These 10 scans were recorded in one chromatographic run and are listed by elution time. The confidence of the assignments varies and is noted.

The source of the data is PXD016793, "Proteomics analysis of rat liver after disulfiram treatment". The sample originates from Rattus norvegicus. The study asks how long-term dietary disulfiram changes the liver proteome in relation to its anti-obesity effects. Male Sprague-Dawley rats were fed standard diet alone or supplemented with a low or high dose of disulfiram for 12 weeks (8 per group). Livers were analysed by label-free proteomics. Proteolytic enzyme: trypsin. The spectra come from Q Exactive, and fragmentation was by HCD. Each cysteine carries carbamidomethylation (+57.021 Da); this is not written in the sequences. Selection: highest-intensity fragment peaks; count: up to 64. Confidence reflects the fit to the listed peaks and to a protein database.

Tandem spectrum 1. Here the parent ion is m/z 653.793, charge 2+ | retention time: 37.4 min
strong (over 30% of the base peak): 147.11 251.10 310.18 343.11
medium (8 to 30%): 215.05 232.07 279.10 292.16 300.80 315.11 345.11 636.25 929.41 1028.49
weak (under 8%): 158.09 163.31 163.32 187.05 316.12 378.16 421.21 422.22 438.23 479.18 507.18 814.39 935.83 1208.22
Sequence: DYVDYSDSSKK, probability 0.90
Ion assignments:
ion	m/z
y(1)	147.11
a(2)	251.10
b(2)	279.10
b(3)	378.16
y(7)	814.39
y(8)	929.41
y(9)	1028.49

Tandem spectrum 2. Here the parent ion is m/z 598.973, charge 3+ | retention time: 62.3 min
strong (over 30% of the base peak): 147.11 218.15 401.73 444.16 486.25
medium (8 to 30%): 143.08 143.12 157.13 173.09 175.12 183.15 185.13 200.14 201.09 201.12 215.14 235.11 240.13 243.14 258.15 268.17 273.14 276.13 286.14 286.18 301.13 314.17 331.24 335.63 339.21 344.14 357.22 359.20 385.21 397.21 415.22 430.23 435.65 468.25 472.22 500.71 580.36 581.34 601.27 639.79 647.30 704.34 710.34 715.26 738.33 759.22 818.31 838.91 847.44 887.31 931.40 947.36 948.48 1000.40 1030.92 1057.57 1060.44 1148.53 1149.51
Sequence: HYKDGHPITDELLEK, probability 0.90
Ion assignments:
ion	m/z
y(1)	147.11
y(2)-18	258.15
a(2)	273.14
b(2)	301.13
y(7)-18^2	415.22
b(5)	601.27
b(11)^2	647.30
a(6)	710.34
b(6)	738.33
y(7)	847.44
b(8)	948.48
y(9)	1057.57

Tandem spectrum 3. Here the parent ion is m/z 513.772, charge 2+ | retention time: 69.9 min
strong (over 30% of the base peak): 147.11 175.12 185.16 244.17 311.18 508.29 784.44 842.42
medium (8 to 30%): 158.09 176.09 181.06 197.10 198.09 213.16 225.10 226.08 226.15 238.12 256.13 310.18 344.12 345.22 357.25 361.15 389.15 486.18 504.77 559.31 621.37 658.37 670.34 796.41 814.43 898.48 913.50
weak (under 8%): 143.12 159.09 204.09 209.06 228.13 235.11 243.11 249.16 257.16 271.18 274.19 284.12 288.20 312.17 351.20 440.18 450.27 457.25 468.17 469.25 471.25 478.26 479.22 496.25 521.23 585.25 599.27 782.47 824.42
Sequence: QNYLYAVR, probability 0.99
Ion assignments:
ion	m/z
y(1)-17	158.09
y(1)	175.12
b(2)-18	225.10
b(2)-17	226.08
b(2)	243.11
y(2)-17	257.16
y(2)	274.19
y(3)	345.22
b(3)-17	389.15
parent-18^2	504.77
y(4)	508.29
y(5)	621.37
y(6)	784.44
y(7)	898.48

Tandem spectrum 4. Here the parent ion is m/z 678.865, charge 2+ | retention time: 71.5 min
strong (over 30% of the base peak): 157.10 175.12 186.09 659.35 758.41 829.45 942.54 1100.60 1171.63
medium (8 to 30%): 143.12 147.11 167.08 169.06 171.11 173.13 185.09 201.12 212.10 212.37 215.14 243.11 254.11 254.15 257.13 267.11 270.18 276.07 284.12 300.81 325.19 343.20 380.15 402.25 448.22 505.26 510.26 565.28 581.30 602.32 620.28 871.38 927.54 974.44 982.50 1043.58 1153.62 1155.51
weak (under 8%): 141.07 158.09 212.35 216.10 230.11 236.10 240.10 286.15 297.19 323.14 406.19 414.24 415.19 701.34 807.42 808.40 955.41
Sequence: GQAGTLAVGAEGGLR, probability 0.99
Ion assignments:
ion	m/z
int AV-28	143.12
int VG	157.10
a(2)	158.09
b(2)-17	169.06
int AV	171.11
y(1)	175.12
b(2)	186.09
int TL	215.14
int AGT	230.11
b(3)-17	240.10
b(3)	257.13
int AGTL	343.20
y(4)	402.25
b(5)	415.19
b(6)-18	510.26
b(7)-18	581.30
y(6)	602.32
y(7)	659.35
y(8)	758.41
y(9)	829.45
y(10)	942.54
y(11)	1043.58
y(12)	1100.60
y(13)	1171.63

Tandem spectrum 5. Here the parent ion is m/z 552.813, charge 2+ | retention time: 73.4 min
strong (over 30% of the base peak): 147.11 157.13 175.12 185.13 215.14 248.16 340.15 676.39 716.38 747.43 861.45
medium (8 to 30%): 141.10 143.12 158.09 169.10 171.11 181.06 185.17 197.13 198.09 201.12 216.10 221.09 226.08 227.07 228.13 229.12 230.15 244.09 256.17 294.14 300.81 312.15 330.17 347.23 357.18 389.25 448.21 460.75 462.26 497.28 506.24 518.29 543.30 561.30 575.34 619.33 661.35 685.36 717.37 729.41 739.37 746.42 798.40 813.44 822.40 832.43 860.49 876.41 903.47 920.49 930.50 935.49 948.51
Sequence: ALAFEELRR, probability 0.85
Ion assignments:
ion	m/z
a(2)	157.13
y(1)-17	158.09
y(1)	175.12
b(2)	185.13
b(3)	256.17
y(7)^2	460.75
y(5)-17	685.36
y(6)-17	832.43
y(7)-17	903.47
y(7)	920.49
b(8)	930.50
Likely co-fragmented peptide: QDLATLDVTK (2+, m/z 552.30): y(1) 147.11, b(2) 244.09, y(2) 248.16, y(3) 347.23, b(3) 357.18, y(4) 462.26, y(5) 575.34, y(6) 676.39

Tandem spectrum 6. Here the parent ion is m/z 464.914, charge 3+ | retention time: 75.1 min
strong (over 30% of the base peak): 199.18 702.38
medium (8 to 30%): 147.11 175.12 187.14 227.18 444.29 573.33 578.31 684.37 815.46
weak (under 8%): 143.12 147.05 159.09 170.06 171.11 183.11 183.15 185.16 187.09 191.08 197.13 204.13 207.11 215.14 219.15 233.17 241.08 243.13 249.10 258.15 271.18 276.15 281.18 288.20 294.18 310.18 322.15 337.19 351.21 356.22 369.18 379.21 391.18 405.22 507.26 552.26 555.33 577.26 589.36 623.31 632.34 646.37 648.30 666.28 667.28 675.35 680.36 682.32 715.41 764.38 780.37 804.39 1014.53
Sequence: LQHPLGVAWDEK, probability 0.90
Ion assignments:
ion	m/z
y(1)	147.11
Imm-W	159.09
y(3)-18^2	187.09
y(2)-18	258.15
y(2)	276.15
b(3)	379.21
y(3)	391.18
y(4)	577.26
b(6)	646.37
y(5)	648.30
y(7)	804.39
y(9)	1014.53

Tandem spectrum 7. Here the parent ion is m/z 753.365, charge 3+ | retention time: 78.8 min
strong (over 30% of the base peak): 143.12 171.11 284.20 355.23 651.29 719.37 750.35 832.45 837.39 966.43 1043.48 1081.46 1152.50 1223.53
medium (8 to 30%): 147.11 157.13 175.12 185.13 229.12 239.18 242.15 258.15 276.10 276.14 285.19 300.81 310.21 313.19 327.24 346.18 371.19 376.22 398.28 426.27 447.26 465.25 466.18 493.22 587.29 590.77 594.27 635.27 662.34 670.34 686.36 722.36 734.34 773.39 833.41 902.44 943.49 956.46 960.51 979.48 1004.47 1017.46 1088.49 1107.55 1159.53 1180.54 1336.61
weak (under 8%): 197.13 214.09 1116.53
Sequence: M(ox)KTEEVVGNFM(ox)QIGSQATQK, probability 0.99
Ion assignments:
ion	m/z
y(1)	147.11
y(2)-17	258.15
b(2)	276.14
b(3)-64	313.19
y(3)	376.22
y(4)	447.26
int GNFM(ox)	466.18
b(5)	635.27
y(6)	662.34
y(7)	719.37
b(6)	734.34
y(8)	832.45
b(7)	833.41
y(9)-17	943.49
y(9)	960.51
b(9)	1004.47
y(10)	1107.55
Likely co-fragmented peptide: GILAADESVGTM(ox)GNR (2+, m/z 753.86): b(2) 171.11, y(1) 175.12, b(3) 284.20, y(3) 346.18, b(4) 355.23, b(5) 426.27, y(4) 493.22, y(5) 594.27, y(6) 651.29, b(7) 670.34, y(7) 750.35, y(8) 837.39, y(9) 966.43, y(10) 1081.46, y(11) 1152.50, y(12) 1223.53, y(13) 1336.61

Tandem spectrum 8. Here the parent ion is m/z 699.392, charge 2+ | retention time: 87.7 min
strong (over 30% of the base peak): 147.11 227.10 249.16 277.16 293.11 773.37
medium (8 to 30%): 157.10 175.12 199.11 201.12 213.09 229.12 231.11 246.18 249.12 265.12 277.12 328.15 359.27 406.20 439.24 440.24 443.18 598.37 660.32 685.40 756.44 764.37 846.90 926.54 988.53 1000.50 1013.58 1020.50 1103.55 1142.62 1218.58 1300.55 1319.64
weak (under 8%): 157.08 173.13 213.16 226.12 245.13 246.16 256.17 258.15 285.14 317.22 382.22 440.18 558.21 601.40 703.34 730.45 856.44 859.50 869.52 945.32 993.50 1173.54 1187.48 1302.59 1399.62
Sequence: GVVESGLASPAAIAR, probability 0.90
Ion assignments:
ion	m/z
b(2)	157.10
y(1)	175.12
y(2)	246.16
b(3)	256.17
y(6)	598.37
y(7)	685.40
y(8)	756.44
y(9)	869.52
y(10)	926.54
y(11)	1013.58
y(12)	1142.62
Likely co-fragmented peptide: IYEFPETDDEEENKLVK (3+, m/z 700.00): y(1) 147.11, y(2) 246.18, b(2) 277.16, y(3) 359.27, b(3) 406.20, y(5) 601.40, y(6) 730.45, y(7) 859.50, y(8) 988.53, y(9) 1103.55, y(10) 1218.58, y(11) 1319.64

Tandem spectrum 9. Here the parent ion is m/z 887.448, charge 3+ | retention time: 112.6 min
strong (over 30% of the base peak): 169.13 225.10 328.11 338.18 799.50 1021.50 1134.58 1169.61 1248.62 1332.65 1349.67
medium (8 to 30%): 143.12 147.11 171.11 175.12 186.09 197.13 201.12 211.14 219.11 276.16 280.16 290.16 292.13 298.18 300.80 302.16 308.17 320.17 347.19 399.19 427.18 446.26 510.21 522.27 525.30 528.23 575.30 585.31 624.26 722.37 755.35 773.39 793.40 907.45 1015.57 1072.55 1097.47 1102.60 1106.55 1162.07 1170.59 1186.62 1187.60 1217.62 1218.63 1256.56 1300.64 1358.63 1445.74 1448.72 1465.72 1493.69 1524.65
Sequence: HSLPPVTTHNMIDDSTDPILSTIR, probability 0.90
Ion assignments:
ion	m/z
y(1)	175.12
b(2)	225.10
int SLP-18	280.16
int SLP	298.18
b(3)-18	320.17
b(3)	338.18
b(13)^2	722.37
y(7)	799.50
y(9)	1015.57
y(10)	1102.60
y(21)^2	1162.07
y(11)	1217.62
y(22)^2	1218.63
y(12)	1332.65
y(13)	1445.74
Likely co-fragmented peptide: DDPVTNLNNAFEVAEK (2+, m/z 888.43): y(1) 147.11, y(2) 276.16, b(3) 328.11, y(3) 347.19, b(4) 427.18, y(4) 446.26, b(5) 528.23, y(5) 575.30, b(7) 755.35, y(7) 793.40, y(8) 907.45, y(9) 1021.50, y(10) 1134.58, y(11) 1248.62, y(12) 1349.67

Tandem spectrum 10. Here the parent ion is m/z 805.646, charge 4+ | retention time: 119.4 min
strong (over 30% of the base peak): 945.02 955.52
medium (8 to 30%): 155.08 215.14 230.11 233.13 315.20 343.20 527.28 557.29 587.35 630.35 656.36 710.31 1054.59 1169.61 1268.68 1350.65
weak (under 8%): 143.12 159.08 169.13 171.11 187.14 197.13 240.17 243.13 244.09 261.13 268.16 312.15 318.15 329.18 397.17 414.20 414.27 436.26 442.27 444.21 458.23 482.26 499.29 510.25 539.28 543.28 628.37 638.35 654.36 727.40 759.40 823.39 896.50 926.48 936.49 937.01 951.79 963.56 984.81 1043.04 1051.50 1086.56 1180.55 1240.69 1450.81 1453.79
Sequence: GPIVTNEYHCLGCMHPISVDSPELGPVLK, probability 0.60
Ion assignments:
ion	m/z
b(2)	155.08
a(3)	240.17
b(3)	268.16
y(25)^3	951.79
y(26)^3	984.81
y(10)	1054.59
y(12)	1240.69
y(14)	1450.81